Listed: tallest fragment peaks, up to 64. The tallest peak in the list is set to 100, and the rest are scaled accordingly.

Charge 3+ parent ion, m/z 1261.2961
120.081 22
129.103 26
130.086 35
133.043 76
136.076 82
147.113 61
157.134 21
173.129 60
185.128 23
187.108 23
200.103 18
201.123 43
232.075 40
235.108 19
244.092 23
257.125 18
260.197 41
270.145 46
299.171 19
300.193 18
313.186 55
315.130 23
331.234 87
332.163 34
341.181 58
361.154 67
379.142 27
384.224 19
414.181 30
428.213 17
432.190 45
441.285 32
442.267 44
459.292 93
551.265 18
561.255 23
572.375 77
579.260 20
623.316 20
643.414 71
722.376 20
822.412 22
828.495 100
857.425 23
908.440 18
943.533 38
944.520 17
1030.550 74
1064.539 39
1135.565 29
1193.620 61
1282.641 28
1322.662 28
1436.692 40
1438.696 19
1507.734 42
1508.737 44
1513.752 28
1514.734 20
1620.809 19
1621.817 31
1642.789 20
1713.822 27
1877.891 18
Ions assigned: 147.113 y1; 260.197 y2; 331.234 y3; 459.292 y4; 572.375 y5; 643.414 y6; 828.495 y8; 943.533 y9; 1030.550 y10; 1193.620 y11; 1322.662 y12; 1436.692 y13; 1507.734 y14; 1620.809 y15; 201.123 b2; 361.154 b3; 432.190 b4; 579.260 b5; 1513.752 b15; 1642.789 b16; 1713.822 b17; 857.425 b17++; 129.103 y1-H2O; 130.086 y1-NH3; 441.285 y4-H2O; 442.267 y4-NH3; 414.181 b4-H2O; 561.255 b5-H2O; 173.129 a2; 551.265 a5; 157.134 int. AL-CO; 185.128 int. AL; 187.108 int. VS; 200.103 int. QA; 232.075 int. C[Carbamidomethyl]A; 235.108 int. AY; 244.092 int. NE; 257.125 int. GQA; 299.171 int. LAN; 300.193 int. SVL; 313.186 int. QAL; 315.130 int. ANE; 379.142 int. C[Carbamidomethyl]AF; 384.224 int. ALQA; 428.213 int. LANE; 120.081 imm F; 133.043 imm C(cam); 136.076 imm Y; 1508.737 y14 M+1; 1621.817 y15 M+1
ID: SLC[Carbamidomethyl]AFGGLDAVTHALEAYVSVLANEYSDGQALQALK [confident]
Modifications: carbamidomethylation on C3 | Cleavages seen: 21 of 35 | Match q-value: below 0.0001 | Taxon: Proteus mirabilis

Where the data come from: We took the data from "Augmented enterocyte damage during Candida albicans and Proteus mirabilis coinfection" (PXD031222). Species listed for the study: Candida albicans and Proteus mirabilis HI4320. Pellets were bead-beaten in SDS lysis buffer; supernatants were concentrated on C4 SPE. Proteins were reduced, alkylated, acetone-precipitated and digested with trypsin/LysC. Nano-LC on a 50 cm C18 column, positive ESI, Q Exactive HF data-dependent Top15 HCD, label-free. Conditions of this sample: strain: HI4320; medium: KBM cell culture medium; treatment: none (unconditioned medium); time: 5 h. Proteolysis was carried out with trypsin. Mass spectrometer used: Q Exactive HF.